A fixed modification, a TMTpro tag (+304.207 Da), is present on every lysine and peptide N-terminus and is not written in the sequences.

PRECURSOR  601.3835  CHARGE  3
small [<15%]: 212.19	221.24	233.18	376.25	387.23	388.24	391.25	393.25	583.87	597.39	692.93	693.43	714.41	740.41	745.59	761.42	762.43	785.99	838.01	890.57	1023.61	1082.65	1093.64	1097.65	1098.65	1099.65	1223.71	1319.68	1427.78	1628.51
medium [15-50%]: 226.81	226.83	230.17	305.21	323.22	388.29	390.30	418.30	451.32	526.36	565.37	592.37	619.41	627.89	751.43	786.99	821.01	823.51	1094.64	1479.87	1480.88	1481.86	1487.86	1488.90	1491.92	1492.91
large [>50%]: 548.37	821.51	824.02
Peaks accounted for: y1 451.32 | y2 548.37 | y3 619.41 | y4 2+ 526.36 | y5 2+ 583.87 | y7 2+ 692.93 | b1 418.30 | b2 565.37 | b4 751.43 | b5 2+ 592.37 | b6 2+ 627.89 | a1 390.30 | tag ion 305.21 | y7 2+ isotope 693.43
Interpretation: LFADKAPK (prob. 99%)
Modified residues: only the fixed ones; Calculated mass: 1801.1283 Da; Explained intensity: 31%; Cleavages seen: 7 of 7; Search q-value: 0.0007; Organism: Bdellovibrio bacteriovorus; Measured neutral mass: 1801.129 Da

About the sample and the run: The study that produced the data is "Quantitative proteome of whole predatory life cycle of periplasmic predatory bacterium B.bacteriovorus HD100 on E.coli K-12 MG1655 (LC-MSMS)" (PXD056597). The analysed material came from Bdellovibrio bacteriovorus HD100. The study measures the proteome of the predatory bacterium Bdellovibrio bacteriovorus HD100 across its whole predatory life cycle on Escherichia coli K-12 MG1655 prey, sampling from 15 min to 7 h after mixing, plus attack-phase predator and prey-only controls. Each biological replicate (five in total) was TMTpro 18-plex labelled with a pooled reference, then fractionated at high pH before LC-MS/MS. Experimental condition: strain: HD100 and K-12 MG1655; material: cell pellet; genotype: wild type; medium: Ca/HEPES buffer. Digestion of the proteins employed trypsin. Source instrument: Orbitrap Fusion Lumos.